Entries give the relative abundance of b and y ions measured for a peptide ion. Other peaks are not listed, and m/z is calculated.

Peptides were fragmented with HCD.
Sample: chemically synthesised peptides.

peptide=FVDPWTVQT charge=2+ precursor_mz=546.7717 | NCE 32
120.0655 / 100 "y1"; 247.1441 / 30 "b2"; 248.1241 / 52 "y2"; 347.1925 / 17 "y3";
362.1711 / 37 "b3"; 845.4192 / 26 "b7"

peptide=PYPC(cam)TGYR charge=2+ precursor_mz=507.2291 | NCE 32
175.1190 / 5 "y1"; 261.1234 / 12 "b2"; 328.6447 / 1 "y5 2+"; 377.1711 / 42 "y6 2+";
395.2037 / 2 "y3"; 458.7027 / 5 "y7 2+"; 496.2514 / 11 "y4"; 656.2820 / 15 "y5";
753.3348 / 100 "y6"; 916.3982 / 7 "y7"

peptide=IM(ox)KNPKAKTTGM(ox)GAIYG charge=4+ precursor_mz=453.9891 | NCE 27
239.1026 / 47 "y2"; 261.1267 / 13 "b2"; 364.7098 / 3 "b6 2+"; 389.2217 / 3 "b3";
464.2442 / 13 "b13 3+"; 487.9232 / 100 "b14 3+"; 503.2646 / 11 "b4"; 525.6179 / 16 "b15 3+";
593.8343 / 2 "b11 2+"; 667.3520 / 6 "b12 2+"; 695.8627 / 9 "b13 2+"; 731.3812 / 94 "b14 2+";
787.9233 / 19 "b15 2+"

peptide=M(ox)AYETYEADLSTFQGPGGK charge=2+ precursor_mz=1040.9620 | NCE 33
219.0798 / 73 "b2"; 358.2085 / 47 "y4"; 382.1431 / 78 "b3"; 415.2299 / 100 "y5";
543.2885 / 20 "y6"; 690.3569 / 18 "y7"; 791.4046 / 19 "y8"; 878.4366 / 56 "y9";
991.5208 / 18 "y10"; 1177.5848 / 50 "y12"; 1306.6273 / 25 "y13"; 1469.6907 / 16 "y14"

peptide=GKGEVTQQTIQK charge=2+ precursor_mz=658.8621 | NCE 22
147.1128 / 39 "y1"; 186.1237 / 100 "b2"; 243.1452 / 6 "b3"; 275.1714 / 46 "y2";
372.1878 / 37 "b4"; 388.2554 / 19 "y3"; 471.2562 / 60 "b5"; 489.3031 / 27 "y4";
521.7800 / 3 "b10 2+"; 566.3038 / 11 "y10 2+"; 572.3038 / 22 "b6"; 585.8093 / 18 "b11 2+";
617.3617 / 23 "y5"; 630.3513 / 14 "y11 2+"; 700.3624 / 18 "b7"; 745.4203 / 20 "y6";
828.4210 / 17 "b8"; 846.4680 / 79 "y7"; 929.4687 / 14 "b9"; 945.5364 / 44 "y8";
1042.5527 / 36 "b10"; 1131.6005 / 92 "y10"; 1170.6113 / 31 "b11"

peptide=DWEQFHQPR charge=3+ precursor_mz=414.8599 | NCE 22
175.1190 / 1 "y1"; 269.1483 / 4 "y4 2+"; 272.1717 / 9 "y2"; 302.1135 / 16 "b2";
342.6824 / 7 "y5 2+"; 400.2303 / 8 "y3"; 406.7117 / 8 "y6 2+"; 431.1561 / 2 "b3";
471.2330 / 100 "y7 2+"; 537.2892 / 7 "y4"; 564.2727 / 7 "y8 2+"; 684.3576 / 8 "y5";
941.4588 / 1 "y7"

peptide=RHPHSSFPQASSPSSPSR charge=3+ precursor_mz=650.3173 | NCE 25
264.6431 / 5 "b4 2+"; 294.1673 / 17 "b2"; 308.1591 / 3 "b5 2+"; 315.6639 / 19 "y6 2+";
351.6751 / 8 "b6 2+"; 359.1799 / 4 "y7 2+"; 425.2094 / 30 "b7 2+"; 473.7357 / 9 "b8 2+";
502.2438 / 4 "y10 2+"; 528.2790 / 7 "b4"; 533.2678 / 6 "y5"; 537.7650 / 53 "b9 2+";
550.7702 / 100 "y11 2+"; 573.2836 / 49 "b10 2+"; 616.7996 / 11 "b11 2+"; 624.3044 / 9 "y12 2+";
630.3206 / 65 "y6"; 660.3156 / 21 "b12 2+"; 702.3430 / 5 "b6"; 717.3526 / 27 "y7";
779.8658 / 4 "y15 2+"; 804.3846 / 48 "y8"; 828.3923 / 20 "y16 2+"; 849.4114 / 68 "b7";
875.4218 / 39 "y9"; 1003.4803 / 12 "y10"; 1100.5331 / 26 "y11"; 1319.6239 / 5 "b12";
1334.6335 / 5 "y13"

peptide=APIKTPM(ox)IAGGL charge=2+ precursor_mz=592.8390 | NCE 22
132.1019 / 17 "y1"; 169.0972 / 24 "b2"; 189.1234 / 25 "y2"; 246.1448 / 43 "y3";
282.1812 / 29 "b3"; 317.1819 / 42 "y4"; 378.2097 / 9 "b7 2+"; 410.2762 / 22 "b4";
430.2660 / 11 "y5"; 434.7517 / 41 "b8 2+"; 470.2702 / 100 "b9 2+"; 498.7810 / 75 "b10 2+";
508.7941 / 14 "y10 2+"; 511.3239 / 29 "b5"; 527.2917 / 94 "b11 2+"; 557.3204 / 88 "y11 2+";
577.3014 / 2 "y6"; 608.3766 / 2 "b6"; 674.3542 / 33 "y7"; 755.4120 / 19 "b7";
775.4019 / 25 "y8"; 868.4961 / 43 "b8"; 903.4968 / 40 "y9"; 939.5332 / 50 "b9";
996.5547 / 15 "b10"; 1016.5809 / 27 "y10"; 1053.5762 / 10 "b11"; 1113.6337 / 2 "y11"

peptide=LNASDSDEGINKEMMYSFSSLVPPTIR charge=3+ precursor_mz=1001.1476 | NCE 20
175.1190 / 1 "y1"; 228.1343 / 3 "b2"; 288.2030 / 1 "y2"; 292.1818 / 3 "y5 2+";
299.1714 / 2 "b3"; 386.2034 / 1 "b4"; 486.3035 / 2 "y4"; 501.2303 / 1 "b5";
583.3562 / 100 "y5"; 588.2624 / 1 "b6"; 682.4246 / 31 "y6"; 687.3126 / 1 "b13 2+";
703.2893 / 2 "b7"; 752.8328 / 1 "b14 2+"; 795.5087 / 10 "y7"; 818.3531 / 3 "b15 2+";
832.3319 / 1 "b8"; 882.5407 / 11 "y8"; 889.3534 / 1 "b9"; 899.8848 / 3 "b16 2+";
943.4008 / 3 "b17 2+"; 969.5728 / 14 "y9"; 1000.5026 / 1 "y17 2+"; 1016.9350 / 3 "b18 2+";
1060.4509 / 5 "b19 2+"; 1085.5554 / 1 "y19 2+"; 1103.9670 / 2 "b20 2+"; 1116.6411 / 5 "y10";
1150.0767 / 1 "y20 2+"; 1160.5090 / 5 "b21 2+"; 1203.6732 / 5 "y11"; 1207.5902 / 1 "y21 2+";
1210.0432 / 11 "b22 2+"; 1244.5753 / 1 "b12"; 1251.1062 / 1 "y22 2+"; 1308.6196 / 1 "y23 2+";
1352.1356 / 1 "y24 2+"; 1366.7366 / 2 "y12"; 1373.6179 / 1 "b13"; 1387.6542 / 1 "y25 2+";
1497.7770 / 1 "y13"; 1504.6584 / 1 "b14"; 1635.6989 / 2 "b15"; 1798.7622 / 1 "b16"

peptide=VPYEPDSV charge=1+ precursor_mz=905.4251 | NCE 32
118.0863 / 1 "y1"; 197.1284 / 24 "b2"; 205.1183 / 8 "y2"; 320.1452 / 6 "y3";
360.1918 / 23 "b3"; 417.1980 / 100 "y4"; 489.2344 / 84 "b4"; 546.2406 / 10 "y5";
586.2871 / 2 "b5"; 701.3141 / 7 "b6"; 709.3039 / 1 "y6"; 788.3461 / 9 "b7";
806.3567 / 28 "y7"